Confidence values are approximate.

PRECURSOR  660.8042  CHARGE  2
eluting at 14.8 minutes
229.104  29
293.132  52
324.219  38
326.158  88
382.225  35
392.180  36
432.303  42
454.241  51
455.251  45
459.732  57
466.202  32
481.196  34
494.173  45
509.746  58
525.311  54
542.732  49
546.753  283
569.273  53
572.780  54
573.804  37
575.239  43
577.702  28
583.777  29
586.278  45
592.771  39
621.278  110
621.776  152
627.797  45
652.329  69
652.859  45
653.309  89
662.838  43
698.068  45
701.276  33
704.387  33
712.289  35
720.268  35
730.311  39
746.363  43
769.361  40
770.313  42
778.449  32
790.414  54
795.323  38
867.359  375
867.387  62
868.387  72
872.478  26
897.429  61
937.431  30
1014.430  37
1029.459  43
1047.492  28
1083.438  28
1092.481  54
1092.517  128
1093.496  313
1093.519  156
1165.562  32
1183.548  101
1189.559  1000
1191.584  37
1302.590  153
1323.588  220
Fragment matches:
229.104: b2
293.132: y2
326.158: b3
454.241: b4
481.196: y4
546.753: y10^2
586.278: y11-H2O^2
770.313: y7
867.359: y8
897.429: b9
1092.517: y10
1093.519: y10 iso1
1189.559: y11
Match: MPPKPAMSGMHH
Confidence in the match: confident
Mods: none
Mass error: +0.1 ppm
Explained intensity: 44%
Backbone bonds with an ion: 8 of 11
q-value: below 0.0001
Protein match: Copper(I)-binding protein (CCNA_03617, A0A0H3CFF5)
Residues: 140-151
Taxon: Caulobacter vibrioides
Measured neutral mass: 1319.594 Da

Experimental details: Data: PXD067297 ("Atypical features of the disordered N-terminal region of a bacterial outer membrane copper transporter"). The origin of the sample is Caulobacter vibrioides NA1000. Sample conditions: strain: NA1000; medium: PYE. Protease used: trypsin. Acquisition instrument: timsTOF Pro.